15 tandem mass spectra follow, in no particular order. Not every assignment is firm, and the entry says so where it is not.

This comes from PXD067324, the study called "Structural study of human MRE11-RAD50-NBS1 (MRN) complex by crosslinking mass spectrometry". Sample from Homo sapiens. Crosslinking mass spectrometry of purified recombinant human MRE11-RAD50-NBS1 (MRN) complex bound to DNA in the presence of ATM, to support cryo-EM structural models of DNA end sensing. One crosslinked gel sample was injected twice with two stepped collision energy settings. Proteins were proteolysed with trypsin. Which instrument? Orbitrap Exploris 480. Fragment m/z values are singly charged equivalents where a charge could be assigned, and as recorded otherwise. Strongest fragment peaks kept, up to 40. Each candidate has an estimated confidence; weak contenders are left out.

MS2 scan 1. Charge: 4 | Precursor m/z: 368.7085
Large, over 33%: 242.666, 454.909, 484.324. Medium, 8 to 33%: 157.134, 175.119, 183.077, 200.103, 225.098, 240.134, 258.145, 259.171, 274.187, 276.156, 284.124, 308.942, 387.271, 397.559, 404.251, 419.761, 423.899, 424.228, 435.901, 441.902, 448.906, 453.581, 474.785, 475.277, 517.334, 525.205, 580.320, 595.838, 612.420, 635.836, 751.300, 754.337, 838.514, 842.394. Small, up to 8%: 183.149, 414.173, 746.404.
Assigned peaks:
y2 276.156
y3 404.251
y4 517.334
y4²⁺ 259.171
y6 746.404
y9²⁺ 580.320
y11³⁺ 453.581
y2-H2O 258.145
y10-NH3²⁺ 635.836
a2 157.134
Proposed peptide: IAQDK[+57.0215]LNDIKEK
Confidence in the match: low
Not ruled out: [+57.0215]-IAQDKLNDIKEK, very low; IAQD[+57.0215]KLNDIKEK, very low

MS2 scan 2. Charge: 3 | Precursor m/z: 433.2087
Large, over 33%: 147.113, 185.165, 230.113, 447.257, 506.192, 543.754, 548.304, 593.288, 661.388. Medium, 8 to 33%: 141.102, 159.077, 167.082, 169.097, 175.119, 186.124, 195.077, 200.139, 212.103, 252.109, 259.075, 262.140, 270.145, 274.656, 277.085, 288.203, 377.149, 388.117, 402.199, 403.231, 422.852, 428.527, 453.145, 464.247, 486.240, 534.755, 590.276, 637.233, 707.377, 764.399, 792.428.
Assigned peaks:
y1 147.113
y2 262.140
y3 447.257
y4 548.304
y4²⁺ 274.656
y5 661.388
y6 792.428
y8²⁺ 534.755
b2 230.113
b3 377.149
b4 506.192
b5 637.233
y9-NH3²⁺ 590.276
b2-H2O 212.103
M[+15.9949]E-H2O internal 259.075
M[+15.9949]E internal 277.085
TK[+57.0215]D internal 402.199
Proposed peptide: TQM[+15.9949]EMLTK[+57.0215]DK
Confidence in the match: moderate
Not ruled out: none found

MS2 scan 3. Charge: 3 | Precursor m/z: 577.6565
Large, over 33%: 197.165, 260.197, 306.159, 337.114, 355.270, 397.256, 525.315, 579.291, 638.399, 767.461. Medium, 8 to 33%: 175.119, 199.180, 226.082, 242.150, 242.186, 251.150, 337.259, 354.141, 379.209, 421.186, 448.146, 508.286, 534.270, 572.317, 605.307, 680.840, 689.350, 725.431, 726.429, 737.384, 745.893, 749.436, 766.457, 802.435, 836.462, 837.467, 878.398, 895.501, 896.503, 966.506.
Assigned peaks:
y2 260.197
y3 397.256
y4 525.315
y5 638.399
y6 766.457
y7 895.501
b2 242.186
b3 355.270
b7 836.462
y4-NH3 508.286
y6-NH3 749.436
b3-H2O 337.259
QD[-18.0106]Q internal 354.141
IQH internal 379.209
Proposed peptide: KLIQD[-18.0106]QQEQIQHLK
Confidence in the match: high
Not ruled out: none found
Modified residues: dehydration on D5; Elemental formula: C76H127N23O23; Monoisotopic mass: 1729.9475 Da; Error: +0.1 ppm; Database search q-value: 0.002

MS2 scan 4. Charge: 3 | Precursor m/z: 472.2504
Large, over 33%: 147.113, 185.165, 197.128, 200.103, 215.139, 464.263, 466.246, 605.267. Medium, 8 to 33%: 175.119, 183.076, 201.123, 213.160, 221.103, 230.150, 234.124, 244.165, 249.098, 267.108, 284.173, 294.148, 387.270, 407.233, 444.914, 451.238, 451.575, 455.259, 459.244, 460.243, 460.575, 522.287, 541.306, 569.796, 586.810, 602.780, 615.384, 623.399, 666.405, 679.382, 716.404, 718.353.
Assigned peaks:
y1 147.113
y2 294.148
y3 407.233
y5 679.382
y8²⁺ 522.287
y9²⁺ 586.810
y2-CH4SO 230.150
y5-CH4SO 615.384
b5-H2O 605.267
b6-H2O 718.353
a2 215.139
prec-H2O³⁺ 466.246
Proposed peptide: EIEHNLSK[+57.0215]IM[+15.9949]K
Confidence in the match: moderate
Not ruled out: none found

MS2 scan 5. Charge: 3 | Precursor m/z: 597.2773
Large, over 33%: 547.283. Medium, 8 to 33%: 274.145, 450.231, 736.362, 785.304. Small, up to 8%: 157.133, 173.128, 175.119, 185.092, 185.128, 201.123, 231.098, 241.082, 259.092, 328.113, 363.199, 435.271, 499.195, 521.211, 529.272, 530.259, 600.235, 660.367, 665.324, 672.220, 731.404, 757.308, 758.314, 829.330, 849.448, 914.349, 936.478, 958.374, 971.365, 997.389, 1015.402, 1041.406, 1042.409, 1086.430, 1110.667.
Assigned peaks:
y1 175.119
y3 363.199
y4 450.231
y5 547.283
y5²⁺ 274.145
y6 660.367
y7 731.404
b2 185.128
b8 958.374
y5-H2O 529.272
y5-NH3 530.259
y9-NH3 997.389
y9-NH3²⁺ 499.195
b9-H2O 1041.406
a2 157.133
VT-CO internal 173.128
PS internal 185.092
VT internal 201.123
Proposed peptide: ALVTYDLETAIPSSTR with an iron(III) ion in place of three protons (+52.911 Da) (unlocalised)
Confidence in the match: high
Not ruled out: none found

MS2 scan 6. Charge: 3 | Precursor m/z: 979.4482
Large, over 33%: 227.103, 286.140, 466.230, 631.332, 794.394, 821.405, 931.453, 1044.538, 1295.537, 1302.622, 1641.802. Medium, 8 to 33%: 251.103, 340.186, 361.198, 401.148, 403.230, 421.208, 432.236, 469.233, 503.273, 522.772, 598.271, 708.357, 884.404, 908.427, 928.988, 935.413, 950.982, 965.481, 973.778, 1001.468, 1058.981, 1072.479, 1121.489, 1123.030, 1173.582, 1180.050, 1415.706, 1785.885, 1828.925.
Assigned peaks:
y2 361.198
y3 432.236
y4 503.273
y5 631.332
y6 794.394
y7 931.453
y7²⁺ 466.230
y8 1044.538
y8²⁺ 522.772
y9 1173.582
y10 1302.622
y11 1415.706
y11²⁺ 708.357
y13 1641.802
y13²⁺ 821.405
y14²⁺ 908.427
y15²⁺ 1001.468
y16²⁺ 1058.981
y17²⁺ 1123.030
y18²⁺ 1180.050
y20³⁺ 884.404
b3 286.140
b8 935.413
b9 1121.489
b10 1295.537
prec-NH3³⁺ 973.778
PE internal 227.103
PEL internal 340.186
C[+71.0371]PE internal 401.148
PELEE internal 598.271
Proposed peptide: GLDYENKDWC[+71.0371]PELEELHYQAAWR
Confidence in the match: high
Not ruled out: none found
Modified residues: propionamide on C10; Elemental formula: C132H186N34O41S; Monoisotopic mass: 2935.3235 Da; Error: -0.3 ppm; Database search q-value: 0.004

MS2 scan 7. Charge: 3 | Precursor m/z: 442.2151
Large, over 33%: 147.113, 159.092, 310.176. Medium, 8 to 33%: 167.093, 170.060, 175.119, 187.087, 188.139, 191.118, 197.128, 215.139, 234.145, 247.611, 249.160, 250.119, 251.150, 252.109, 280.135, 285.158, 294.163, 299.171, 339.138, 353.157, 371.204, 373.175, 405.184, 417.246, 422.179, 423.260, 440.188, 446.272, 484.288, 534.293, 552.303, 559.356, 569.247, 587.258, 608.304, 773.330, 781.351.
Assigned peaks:
y1 147.113
y2 310.176
y3 423.260
y4 552.303
b3 353.157
b4 440.188
b5 587.258
b6 773.330
y4-H2O 534.293
b4-H2O 422.179
b5-H2O 569.247
W immonium 159.092
Proposed peptide: [+57.0215]-TGHSFWEIYK
Confidence in the match: low
Not ruled out: TGH[+57.0215]SFWEIYK, very low

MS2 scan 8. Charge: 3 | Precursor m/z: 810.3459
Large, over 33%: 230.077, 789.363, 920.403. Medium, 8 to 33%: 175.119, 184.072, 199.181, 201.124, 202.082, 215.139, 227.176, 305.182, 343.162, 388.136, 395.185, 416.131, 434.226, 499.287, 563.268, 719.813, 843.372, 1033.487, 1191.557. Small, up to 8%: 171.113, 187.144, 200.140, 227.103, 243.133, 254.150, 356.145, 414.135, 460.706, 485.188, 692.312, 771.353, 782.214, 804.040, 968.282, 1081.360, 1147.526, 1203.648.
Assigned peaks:
y3 305.182
y4 434.226
y5 563.268
y6 692.312
y7 789.363
y7²⁺ 395.185
y8 920.403
y8²⁺ 460.706
y9 1033.487
y11 1191.557
b2 230.077
b3 343.162
b6 782.214
y2-H2O 200.140
y2-NH3 201.124
y7-H2O 771.353
a2 202.082
LG internal 171.113
TL-CO internal 187.144
LL-CO internal 199.181
TL internal 215.139
PE internal 227.103
LL internal 227.176
IE internal 243.133
PEE internal 356.145
EEE internal 388.136
PEEE internal 485.188
Proposed peptide: NDIEEQETLLGTIMPEEESAK with an iron(III) ion in place of three protons (+52.911 Da); the site is not settled
Confidence in the match: high
Not ruled out: none found

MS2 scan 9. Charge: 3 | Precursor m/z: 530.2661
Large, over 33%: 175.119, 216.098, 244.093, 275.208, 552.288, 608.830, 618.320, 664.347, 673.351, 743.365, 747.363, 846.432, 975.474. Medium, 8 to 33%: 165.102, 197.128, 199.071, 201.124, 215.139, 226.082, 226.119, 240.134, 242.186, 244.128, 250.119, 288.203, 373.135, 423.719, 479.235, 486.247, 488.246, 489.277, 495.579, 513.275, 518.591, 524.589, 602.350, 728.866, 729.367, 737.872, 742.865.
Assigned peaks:
y3 489.277
y4 618.320
y5 747.363
y6 846.432
y6²⁺ 423.719
y7 975.474
y7²⁺ 488.246
y8²⁺ 552.288
y9²⁺ 608.830
y10²⁺ 673.351
y11²⁺ 737.872
b2 244.093
b3 373.135
y7-H2O²⁺ 479.235
y10-H2O²⁺ 664.347
y11-H2O²⁺ 728.866
b2-H2O 226.082
a2 216.098
prec-NH3³⁺ 524.589
LK internal 242.186
y11-H2O²⁺+i 729.367
Proposed peptide: NEELKEVEEE[+57.0215]RK
Confidence in the match: low
Not ruled out: NEELKEVEEERK[+57.0215], very low

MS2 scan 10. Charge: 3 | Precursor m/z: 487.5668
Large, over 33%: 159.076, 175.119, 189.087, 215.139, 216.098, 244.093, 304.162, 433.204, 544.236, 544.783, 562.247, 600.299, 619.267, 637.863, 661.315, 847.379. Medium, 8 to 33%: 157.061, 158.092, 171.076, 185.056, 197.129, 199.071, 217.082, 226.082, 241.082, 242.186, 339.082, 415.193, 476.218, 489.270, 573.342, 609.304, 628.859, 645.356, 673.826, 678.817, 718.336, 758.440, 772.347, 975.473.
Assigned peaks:
y1 175.119
y2 304.162
y3 433.204
y4 562.247
y5 661.315
y6 847.379
y7 975.473
y8²⁺ 544.783
y9²⁺ 609.304
y10²⁺ 673.826
b2 244.093
y1-NH3 158.092
y3-H2O 415.193
y4-H2O 544.236
y9-H2O²⁺ 600.299
b2-H2O 226.082
a2 216.098
LK internal 242.186
Proposed peptide: NEELKE[+57.0215]VEEER
Confidence in the match: low
Not ruled out: NEELK[+57.0215]EVEEER, very low

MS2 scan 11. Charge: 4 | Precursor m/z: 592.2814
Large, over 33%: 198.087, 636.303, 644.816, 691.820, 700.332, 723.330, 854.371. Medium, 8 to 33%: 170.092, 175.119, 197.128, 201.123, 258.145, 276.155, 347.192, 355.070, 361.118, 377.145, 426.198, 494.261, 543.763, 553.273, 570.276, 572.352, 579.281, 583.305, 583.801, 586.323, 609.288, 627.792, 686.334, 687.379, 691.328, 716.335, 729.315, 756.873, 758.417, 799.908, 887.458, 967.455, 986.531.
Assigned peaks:
y2 276.155
y3 347.192
y4 494.261
y5 609.288
y6 723.330
y7 854.371
y8 967.455
y12²⁺ 691.328
b6 729.315
b9²⁺ 543.763
b10²⁺ 579.281
b11²⁺ 636.303
b12²⁺ 700.332
b13²⁺ 756.873
y2-H2O 258.145
b10-H2O²⁺ 570.276
b11-NH3²⁺ 627.792
b12-NH3²⁺ 691.820
MND internal 361.118
NDF internal 377.145
Proposed peptide: ERQEGEAK[+57.0215]TANQLMNDFAEK
Confidence in the match: moderate
Not ruled out: none found

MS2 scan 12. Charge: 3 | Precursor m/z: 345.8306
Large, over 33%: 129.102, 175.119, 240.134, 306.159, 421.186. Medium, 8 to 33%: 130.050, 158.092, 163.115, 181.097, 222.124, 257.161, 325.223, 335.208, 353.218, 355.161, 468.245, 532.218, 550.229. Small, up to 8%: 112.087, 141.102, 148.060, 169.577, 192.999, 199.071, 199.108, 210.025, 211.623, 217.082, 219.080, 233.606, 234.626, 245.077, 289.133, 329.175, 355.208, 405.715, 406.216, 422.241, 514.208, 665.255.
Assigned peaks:
y1 175.119
y2 306.159
y3 421.186
y4 550.229
y5 665.255
y1-NH3 158.092
y2-NH3 289.133
y4-H2O 532.218
b2-H2O 240.134
b3-H2O 353.218
b4-H2O 468.245
b4-H2O²⁺ 234.626
N[+0.9840]E-CO internal 217.082
N[+0.9840]E internal 245.077
R-NH3 immonium 112.087
Proposed peptide: EKIN[+0.9840]EDMR
Confidence in the match: very high
Not ruled out: none found
Modified residues: deamidation on N4; Elemental formula: C41H70N12O17S; Monoisotopic mass: 1034.4703 Da; Error: -0.3 ppm; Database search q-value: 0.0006

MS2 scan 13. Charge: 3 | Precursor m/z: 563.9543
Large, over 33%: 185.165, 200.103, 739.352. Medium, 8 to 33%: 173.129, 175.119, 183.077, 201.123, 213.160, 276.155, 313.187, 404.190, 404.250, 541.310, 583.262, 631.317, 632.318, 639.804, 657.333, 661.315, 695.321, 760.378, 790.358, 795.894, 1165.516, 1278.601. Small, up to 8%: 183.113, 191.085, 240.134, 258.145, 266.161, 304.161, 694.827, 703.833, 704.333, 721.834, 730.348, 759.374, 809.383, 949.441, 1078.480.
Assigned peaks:
y2 276.155
y3 404.250
y4 541.310
y7 949.441
y8 1078.480
y9 1165.516
y9²⁺ 583.262
y10 1278.601
y10²⁺ 639.804
y11²⁺ 703.833
y12²⁺ 739.352
y13²⁺ 795.894
b2 213.160
y2-H2O 258.145
y11-H2O²⁺ 694.827
y11-NH3²⁺ 695.321
y12-H2O²⁺ 730.348
a2 185.165
LS-CO internal 173.129
LS-H2O internal 183.113
AQ internal 200.103
LS internal 201.123
KH internal 266.161
IAQ internal 313.187
y11²⁺+i 704.333
Proposed peptide: VIAQLSEC[+47.9847]EKHKEK
Confidence in the match: high
Not ruled out: none found
Modified residues: trioxidation on C8; Elemental formula: C70H120N20O26S; Monoisotopic mass: 1688.8403 Da; Error: +0.4 ppm; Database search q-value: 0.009

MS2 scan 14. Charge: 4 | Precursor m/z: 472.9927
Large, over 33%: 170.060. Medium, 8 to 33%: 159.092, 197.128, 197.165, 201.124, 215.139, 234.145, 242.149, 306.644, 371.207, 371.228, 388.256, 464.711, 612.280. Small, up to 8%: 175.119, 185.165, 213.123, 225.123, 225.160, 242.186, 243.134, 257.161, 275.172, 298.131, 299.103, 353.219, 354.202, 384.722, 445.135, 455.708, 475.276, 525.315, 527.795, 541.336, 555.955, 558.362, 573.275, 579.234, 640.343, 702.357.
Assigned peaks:
y2 275.172
y3 388.256
y4 525.315
y5 640.343
y6²⁺ 384.722
b2 242.186
b3 371.228
b5 541.336
y2-H2O 257.161
b2-NH3 225.160
b3-H2O 353.219
b3-NH3 354.202
b4-NH3²⁺ 234.145
W immonium 159.092
Proposed peptide: KIELGWEVIKDHLQK with an iron(III) ion in place of three protons (+52.911 Da); the site is not settled
Confidence in the match: high
Not ruled out: none found

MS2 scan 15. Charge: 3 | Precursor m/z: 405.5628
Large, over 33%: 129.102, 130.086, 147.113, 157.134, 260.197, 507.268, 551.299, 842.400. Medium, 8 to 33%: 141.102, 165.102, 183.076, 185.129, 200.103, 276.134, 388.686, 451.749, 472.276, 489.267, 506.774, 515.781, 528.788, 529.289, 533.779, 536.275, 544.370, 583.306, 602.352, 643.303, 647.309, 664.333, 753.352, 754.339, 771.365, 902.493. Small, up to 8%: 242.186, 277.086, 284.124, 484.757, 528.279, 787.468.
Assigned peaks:
y1 147.113
y2 260.197
y4 489.267
y5 602.352
y6 787.468
y7 902.493
y7²⁺ 451.749
y8²⁺ 515.781
y9²⁺ 551.299
b2 185.129
y1-H2O 129.102
y1-NH3 130.086
y2-H2O 242.186
y8-H2O²⁺ 506.774
y8-NH3²⁺ 507.268
a2 157.134
AQ internal 200.103
DK[+57.0215]LN internal 528.279
Proposed peptide: IAQDK[+57.0215]LNDIK
Confidence in the match: moderate
Not ruled out: none found